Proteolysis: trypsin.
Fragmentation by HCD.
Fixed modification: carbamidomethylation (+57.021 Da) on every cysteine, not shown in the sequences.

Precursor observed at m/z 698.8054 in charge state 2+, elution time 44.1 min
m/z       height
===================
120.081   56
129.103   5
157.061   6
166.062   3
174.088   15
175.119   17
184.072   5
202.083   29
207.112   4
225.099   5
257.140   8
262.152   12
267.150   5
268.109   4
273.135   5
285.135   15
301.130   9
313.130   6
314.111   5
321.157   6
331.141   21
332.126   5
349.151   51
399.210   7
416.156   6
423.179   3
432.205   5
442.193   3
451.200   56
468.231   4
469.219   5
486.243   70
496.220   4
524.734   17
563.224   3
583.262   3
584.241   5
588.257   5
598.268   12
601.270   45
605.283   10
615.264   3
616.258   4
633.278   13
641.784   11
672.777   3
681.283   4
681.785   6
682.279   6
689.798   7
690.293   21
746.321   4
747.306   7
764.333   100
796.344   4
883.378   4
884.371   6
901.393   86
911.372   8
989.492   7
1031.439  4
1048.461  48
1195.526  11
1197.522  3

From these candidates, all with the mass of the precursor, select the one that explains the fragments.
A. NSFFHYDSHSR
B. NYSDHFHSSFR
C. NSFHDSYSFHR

Best fit: A

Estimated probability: 0.99
Matched peaks: {"imm F": 120.081, "a(2)": 174.088, "y(1)": 175.119, "b(2)-18": 184.072, "b(2)": 202.083, "int(SH)": 225.099, "int(FH-28)": 257.140, "y(2)": 262.152, "int(HY-28)": 273.135, "int(FH)": 285.135, "int(HY)": 301.130, "a(3)": 321.157, "b(3)-18": 331.141, "b(3)-17": 332.126, "b(3)": 349.151, "y(3)": 399.210, "int(HYD)": 416.156, "int(FFH)": 432.205, "y(7)-18^2": 442.193, "y(7)^2": 451.200, "y(4)-18": 468.231, "y(4)-17": 469.219, "y(4)": 486.243, "b(4)": 496.220, "y(8)^2": 524.734, "int(FHYD)": 563.224, "y(5)-18": 583.262, "y(5)-17": 584.241, "y(9)^2": 598.268, "y(5)": 601.270, "a(5)": 605.283, "b(5)-18": 615.264, "b(5)-17": 616.258, "b(5)": 633.278, "y(10)^2": 641.784, "parent-18^2": 689.798, "parent-17^2": 690.293, "y(6)-18": 746.321, "y(6)-17": 747.306, "y(6)": 764.333, "b(6)": 796.344, "y(7)-18": 883.378, "y(7)-17": 884.371, "y(7)": 901.393, "b(7)": 911.372, "y(8)-17": 1031.439, "y(8)": 1048.461, "y(9)": 1195.526}